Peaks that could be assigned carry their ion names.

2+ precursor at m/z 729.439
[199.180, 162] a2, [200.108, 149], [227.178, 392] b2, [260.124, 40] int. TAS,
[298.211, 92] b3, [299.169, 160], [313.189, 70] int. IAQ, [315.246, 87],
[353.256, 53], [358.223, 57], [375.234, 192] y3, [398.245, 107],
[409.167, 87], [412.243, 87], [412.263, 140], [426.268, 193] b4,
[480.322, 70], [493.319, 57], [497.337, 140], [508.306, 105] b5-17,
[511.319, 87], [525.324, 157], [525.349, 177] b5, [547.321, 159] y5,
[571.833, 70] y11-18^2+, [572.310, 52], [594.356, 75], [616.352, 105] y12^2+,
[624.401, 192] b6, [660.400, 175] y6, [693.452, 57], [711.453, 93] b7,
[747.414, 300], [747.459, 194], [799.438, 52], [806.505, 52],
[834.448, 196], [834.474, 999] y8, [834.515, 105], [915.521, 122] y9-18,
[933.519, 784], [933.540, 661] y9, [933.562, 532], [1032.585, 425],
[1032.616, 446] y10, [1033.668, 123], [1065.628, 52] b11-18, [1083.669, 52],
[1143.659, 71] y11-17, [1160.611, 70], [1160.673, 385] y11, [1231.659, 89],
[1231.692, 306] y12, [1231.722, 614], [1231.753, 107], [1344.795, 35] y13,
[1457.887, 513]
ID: IIAQVVSSITASLR - almost certain, 99%
Modifications: none | Chemical formula: C64H116N18O20 | Share of listed intensity explained: 48% | Bond coverage: 10 of 13 | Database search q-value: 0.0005 | Observed mass: 1456.863 Da

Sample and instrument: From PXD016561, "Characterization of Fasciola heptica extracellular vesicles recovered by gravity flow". The analysed material came from Fasciola hepatica. Experimental condition: material: extracellular vesicles from excretory-secretory products; time: adult stage, 5 h culture; extract: gravity flow dialysis isolation. The digesting enzyme was trypsin.